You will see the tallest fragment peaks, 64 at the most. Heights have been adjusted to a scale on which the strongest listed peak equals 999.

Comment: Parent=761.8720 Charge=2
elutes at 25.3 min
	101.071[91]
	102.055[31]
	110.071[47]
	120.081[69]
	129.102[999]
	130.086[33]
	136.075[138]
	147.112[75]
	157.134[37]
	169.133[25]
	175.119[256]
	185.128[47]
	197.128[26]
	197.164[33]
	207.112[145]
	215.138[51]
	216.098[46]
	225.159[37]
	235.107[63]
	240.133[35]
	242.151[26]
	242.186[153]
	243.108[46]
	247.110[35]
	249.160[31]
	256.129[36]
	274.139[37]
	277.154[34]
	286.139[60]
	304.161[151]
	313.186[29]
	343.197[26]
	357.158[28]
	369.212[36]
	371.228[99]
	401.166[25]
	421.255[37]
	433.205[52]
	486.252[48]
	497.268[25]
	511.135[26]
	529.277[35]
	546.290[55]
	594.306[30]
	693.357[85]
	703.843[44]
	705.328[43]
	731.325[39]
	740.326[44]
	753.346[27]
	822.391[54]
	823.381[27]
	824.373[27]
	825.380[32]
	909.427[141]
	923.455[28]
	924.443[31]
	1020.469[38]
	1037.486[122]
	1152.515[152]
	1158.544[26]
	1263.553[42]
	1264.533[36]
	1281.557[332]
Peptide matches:
1) LKEDQSEFLEER: very high, 99%
Modifications: none
Elemental formula: C65H103N17O25
Monoisotopic mass: 1521.7311 Da
Intensity explained: 44%
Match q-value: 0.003
Order not shown by the fragments: none
Assignments: 1281.557 [y10], 175.119 [y1], 242.186 [b2], 1152.515 [y9], 304.161 [y2], 909.427 [y7], 1037.486 [y8], 371.228 [b3], 101.071 [imm(Q)], 693.357 [y5], 120.081 [imm(F)], 546.290 [y4], 822.391 [y6], 433.205 [y3], 486.252 [b4], 216.098 [int. QS], 705.328 [y11^2], 1263.553 [y10-18], 1020.469 [y8-17], 225.159 [b2-17], 1264.533 [y10-17], 102.055 [imm(E)]

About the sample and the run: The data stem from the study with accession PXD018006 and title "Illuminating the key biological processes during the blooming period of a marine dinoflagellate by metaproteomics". The biological material was derived from Prorocentrum donghaiense. Digested with trypsin. Recorded with HCD fragmentation (instrument: Q Exactive HF).